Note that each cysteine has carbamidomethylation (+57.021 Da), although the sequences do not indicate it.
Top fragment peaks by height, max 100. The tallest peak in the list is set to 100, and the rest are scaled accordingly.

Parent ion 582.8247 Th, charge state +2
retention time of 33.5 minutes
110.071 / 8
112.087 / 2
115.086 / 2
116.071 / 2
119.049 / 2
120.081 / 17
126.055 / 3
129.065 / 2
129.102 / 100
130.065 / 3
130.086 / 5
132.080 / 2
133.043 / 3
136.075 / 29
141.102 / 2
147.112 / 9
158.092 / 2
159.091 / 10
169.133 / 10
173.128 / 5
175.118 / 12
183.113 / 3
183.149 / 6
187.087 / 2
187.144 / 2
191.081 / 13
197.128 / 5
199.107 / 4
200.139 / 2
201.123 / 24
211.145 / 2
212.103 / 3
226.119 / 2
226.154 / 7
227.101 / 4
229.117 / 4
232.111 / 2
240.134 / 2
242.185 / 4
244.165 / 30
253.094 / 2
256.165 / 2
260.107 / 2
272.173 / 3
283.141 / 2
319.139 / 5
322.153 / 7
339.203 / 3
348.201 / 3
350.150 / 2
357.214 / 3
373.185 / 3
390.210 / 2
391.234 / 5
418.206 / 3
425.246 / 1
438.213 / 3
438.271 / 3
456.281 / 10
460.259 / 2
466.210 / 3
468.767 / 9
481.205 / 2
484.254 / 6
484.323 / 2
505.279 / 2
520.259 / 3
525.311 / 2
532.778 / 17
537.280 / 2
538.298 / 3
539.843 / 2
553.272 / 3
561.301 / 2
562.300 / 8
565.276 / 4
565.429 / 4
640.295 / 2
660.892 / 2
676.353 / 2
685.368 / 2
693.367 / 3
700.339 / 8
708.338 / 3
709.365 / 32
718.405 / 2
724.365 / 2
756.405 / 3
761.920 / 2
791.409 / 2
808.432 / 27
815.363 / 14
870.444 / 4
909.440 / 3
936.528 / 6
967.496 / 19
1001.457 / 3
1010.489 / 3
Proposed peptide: DLKVFGNFPK
Match confidence: almost certain
Calculated monoisotopic mass: 1163.6339 Da; Precursor mass error: +0.8 ppm; Bonds covered: 9 of 9; From protein: Glypican-3 (GPC3, P51654)
Matched peaks:
120.081: F immonium
129.102: y1-H2O
130.086: y1-NH3
147.112: y1
201.123: a2
226.154: y2-H2O
229.117: b2
244.165: y2
319.139: internal-FGN
339.203: b3-H2O
357.214: b3
391.234: y3
418.206: internal-VFGN
438.271: b4-H2O
456.281: b4
460.259: y8-NH3^2
466.210: internal-FGNF
468.767: y8^2
505.279: y4
525.311: y9^2
562.300: y5
709.365: y6
756.405: b7-H2O
791.409: y7-NH3
808.432: y7
936.528: y8

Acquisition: The sample originates from Homo sapiens. Sample details: material: urine; clinical group: healthy; extract: protein fraction (ultrafiltration retentate, digested); fraction: fraction 6; method: LC-MS/MS, Q Exactive. Fragmentation: HCD.